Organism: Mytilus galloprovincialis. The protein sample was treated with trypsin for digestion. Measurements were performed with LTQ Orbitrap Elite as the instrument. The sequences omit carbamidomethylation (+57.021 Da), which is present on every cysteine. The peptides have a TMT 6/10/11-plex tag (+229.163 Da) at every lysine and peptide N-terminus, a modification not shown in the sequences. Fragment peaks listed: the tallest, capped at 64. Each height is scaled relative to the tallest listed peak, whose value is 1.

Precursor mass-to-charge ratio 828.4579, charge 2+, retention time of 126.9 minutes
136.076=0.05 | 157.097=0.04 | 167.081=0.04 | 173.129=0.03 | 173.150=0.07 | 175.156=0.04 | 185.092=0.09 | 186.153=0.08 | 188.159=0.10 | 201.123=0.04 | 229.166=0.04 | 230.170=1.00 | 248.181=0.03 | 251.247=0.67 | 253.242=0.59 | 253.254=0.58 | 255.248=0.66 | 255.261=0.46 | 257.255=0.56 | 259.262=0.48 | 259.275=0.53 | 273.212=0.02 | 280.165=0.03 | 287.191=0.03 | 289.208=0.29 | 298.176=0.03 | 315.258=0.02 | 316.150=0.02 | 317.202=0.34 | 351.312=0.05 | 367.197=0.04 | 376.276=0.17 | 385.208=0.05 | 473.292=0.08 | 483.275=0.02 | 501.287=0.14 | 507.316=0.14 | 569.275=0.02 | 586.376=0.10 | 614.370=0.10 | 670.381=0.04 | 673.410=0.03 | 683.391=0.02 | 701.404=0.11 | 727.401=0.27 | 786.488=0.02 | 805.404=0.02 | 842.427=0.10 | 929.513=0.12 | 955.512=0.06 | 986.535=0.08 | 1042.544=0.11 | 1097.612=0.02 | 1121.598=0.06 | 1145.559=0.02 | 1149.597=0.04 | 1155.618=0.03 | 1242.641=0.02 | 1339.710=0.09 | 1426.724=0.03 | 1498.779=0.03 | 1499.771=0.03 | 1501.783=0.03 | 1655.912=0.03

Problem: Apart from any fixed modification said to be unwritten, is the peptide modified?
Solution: No reportable modification.

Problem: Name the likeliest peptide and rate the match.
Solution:
1. SPSLSLDGYMK - 0.99

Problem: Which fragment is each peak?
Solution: 376.276 [y1], 507.316 [y2], 670.381 [y3], 727.401 [y4], 842.427 [y5], 955.512 [y6], 1042.544 [y7], 1155.618 [y8], 1339.710 [y10], 317.202 [b1], 501.287 [b3], 614.370 [b4], 701.404 [b5], 929.513 [b7], 986.535 [b8], 1149.597 [b9], 483.275 [b3-H2O], 683.391 [b5-H2O], 289.208 [a1], 473.292 [a3], 586.376 [a4], 673.410 [a5], 1121.598 [a9], 1655.912 [p], 280.165 [int(PSL-H2O)], 298.176 [int(PSL)], 316.150 [int(SLD)], 385.208 [int(PSLS)], 136.076 [imm. Y], 230.170 [intact tag]